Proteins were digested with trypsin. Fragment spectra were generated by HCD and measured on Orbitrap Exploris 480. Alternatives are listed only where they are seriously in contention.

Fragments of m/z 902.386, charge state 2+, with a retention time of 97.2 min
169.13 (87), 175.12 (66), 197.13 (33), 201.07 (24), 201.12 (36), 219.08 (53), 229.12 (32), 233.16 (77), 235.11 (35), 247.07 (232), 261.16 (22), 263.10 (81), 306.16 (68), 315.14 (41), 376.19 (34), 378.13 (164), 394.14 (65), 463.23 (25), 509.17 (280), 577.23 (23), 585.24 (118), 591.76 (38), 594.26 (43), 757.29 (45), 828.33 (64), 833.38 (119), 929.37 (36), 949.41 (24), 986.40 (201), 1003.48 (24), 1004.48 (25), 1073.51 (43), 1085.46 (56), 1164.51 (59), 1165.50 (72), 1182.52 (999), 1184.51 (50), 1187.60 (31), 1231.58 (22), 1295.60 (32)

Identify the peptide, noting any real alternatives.
MDFDIPVGTAGDC(+57.02)YSR (99%)

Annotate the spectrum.
169.13: PV-CO internal, 175.12: y1, 197.13: PV internal, 201.12: DI-CO internal, 219.08: a2, 229.12: DI internal, 235.11: DF-CO internal, 247.07: b2, 263.10: DF internal, 376.19: FDI internal, 378.13: DFD internal, 394.14: b3, 509.17: b4, 585.24: y4, 591.76: y11++, 757.29: y6, 828.33: y7, 929.37: y8, 986.40: y9, 1085.46: y10, 1164.51: y11-H2O, 1165.50: y11-NH3, 1182.52: y11, 1295.60: y12

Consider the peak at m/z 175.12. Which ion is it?
m/z 175.12 is labelled y1, which refers to the last residue (R), charge 1+.